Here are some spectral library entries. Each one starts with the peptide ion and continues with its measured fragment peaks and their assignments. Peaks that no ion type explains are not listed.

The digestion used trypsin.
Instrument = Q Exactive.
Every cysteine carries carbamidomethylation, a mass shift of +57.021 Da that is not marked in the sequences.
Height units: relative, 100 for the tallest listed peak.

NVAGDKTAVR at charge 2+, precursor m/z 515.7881
[
916.524: 3.00 = y9
817.456: 100.00 = y8
800.433: 1.97 = y8-NH3
799.446: 1.60 = y8-H2O
746.417: 34.13 = y7
728.417: 1.13 = y7-H2O
689.395: 1.33 = y6
574.367: 24.77 = y5
446.272: 11.08 = y4
400.224: 1.16 = y8-H2O++
372.190: 1.20 = int. AGDK
345.226: 2.52 = y3
285.156: 2.09 = b3
274.187: 1.36 = y2
214.119: 17.98 = b2
186.124: 64.75 = a2
175.120: 16.64 = y1
]
Chance of being right: 99%